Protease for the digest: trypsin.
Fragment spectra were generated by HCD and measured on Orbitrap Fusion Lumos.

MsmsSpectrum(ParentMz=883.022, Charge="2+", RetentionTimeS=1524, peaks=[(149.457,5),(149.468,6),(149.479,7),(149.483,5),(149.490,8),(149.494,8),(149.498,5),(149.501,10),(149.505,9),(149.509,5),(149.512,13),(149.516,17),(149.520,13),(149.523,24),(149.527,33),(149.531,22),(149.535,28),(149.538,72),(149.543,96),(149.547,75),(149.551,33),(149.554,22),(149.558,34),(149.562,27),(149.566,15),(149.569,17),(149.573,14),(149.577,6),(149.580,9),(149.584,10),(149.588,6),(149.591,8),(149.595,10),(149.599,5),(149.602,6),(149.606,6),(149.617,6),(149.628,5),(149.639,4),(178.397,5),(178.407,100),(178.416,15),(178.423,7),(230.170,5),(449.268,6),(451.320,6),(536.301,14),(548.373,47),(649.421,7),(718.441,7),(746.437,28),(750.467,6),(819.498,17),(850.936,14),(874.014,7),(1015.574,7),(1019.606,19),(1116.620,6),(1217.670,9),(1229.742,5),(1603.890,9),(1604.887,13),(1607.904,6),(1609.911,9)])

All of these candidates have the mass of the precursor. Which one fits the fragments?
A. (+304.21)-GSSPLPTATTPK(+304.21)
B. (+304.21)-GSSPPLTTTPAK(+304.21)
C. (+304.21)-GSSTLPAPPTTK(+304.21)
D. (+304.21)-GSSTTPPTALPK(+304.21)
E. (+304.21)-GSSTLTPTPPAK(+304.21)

A
How many b and y ions does each candidate match? 12 for A, 4 for B, 6 for C, 6 for D and 4 for E.

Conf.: 99%
Ion assignments:
449.268 b2
451.320 y1
536.301 b3
548.373 y2
649.421 y3
718.441 a5
746.437 b5
750.467 y4
874.014 precursor-H2O++
1015.574 b8
1019.606 y7
1116.620 b9
1217.670 b10
1229.742 y9